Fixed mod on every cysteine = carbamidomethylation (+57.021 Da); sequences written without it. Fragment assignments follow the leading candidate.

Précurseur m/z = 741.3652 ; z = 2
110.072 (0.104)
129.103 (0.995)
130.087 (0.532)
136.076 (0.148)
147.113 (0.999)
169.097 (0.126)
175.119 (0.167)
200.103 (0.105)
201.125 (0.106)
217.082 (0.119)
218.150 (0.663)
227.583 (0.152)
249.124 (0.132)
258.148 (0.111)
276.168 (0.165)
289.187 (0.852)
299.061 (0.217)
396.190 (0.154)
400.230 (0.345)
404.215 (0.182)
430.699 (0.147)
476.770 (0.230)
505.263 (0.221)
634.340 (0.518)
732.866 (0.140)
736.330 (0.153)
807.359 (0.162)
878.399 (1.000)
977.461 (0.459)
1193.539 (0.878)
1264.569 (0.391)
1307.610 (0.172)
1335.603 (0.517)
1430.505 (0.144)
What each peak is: 129.103 -> y1-18 | 130.087 -> y1-17 | 136.076 -> imm. Y | 147.113 -> y1 | 201.125 -> y2-17 | 217.082 -> TD internal | 218.150 -> y2 | 289.187 -> y3 | 404.215 -> y4 | 430.699 -> b8-18(2+) | 505.263 -> y5 | 732.866 -> parent-17(2+) | 736.330 -> b6 | 807.359 -> b7 | 878.399 -> b8 | 977.461 -> b9 | 1193.539 -> b11 | 1264.569 -> b12 | 1335.603 -> b13
Proposed peptide: TRDAYEAAVTDAAK
Probability correct: 99%
Mods: none
Elemental formula: C62H100N18O24
Calculated monoisotopic mass: 1480.7158 Da
Precursor error: +0.0 ppm
Intensity explained: 75%
Cleavages seen: 8 of 13
From protein: D-alanine--D-alanine ligase (ddl, Q1D0T3)
Organism: Myxococcus xanthus
Measured neutral mass: 1480.716 Da
Stretches of unproven order: T1-E6

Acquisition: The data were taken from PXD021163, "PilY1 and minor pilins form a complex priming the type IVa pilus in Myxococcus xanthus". Biological source: Myxococcus xanthus DK 1622. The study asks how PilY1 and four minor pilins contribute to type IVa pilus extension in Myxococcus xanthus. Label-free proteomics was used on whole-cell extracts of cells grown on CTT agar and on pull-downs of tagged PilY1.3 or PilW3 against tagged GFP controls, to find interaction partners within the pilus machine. Sample details: strain: DK1622 derivative. The peptides result from digestion with trypsin. The instrument was Q Exactive.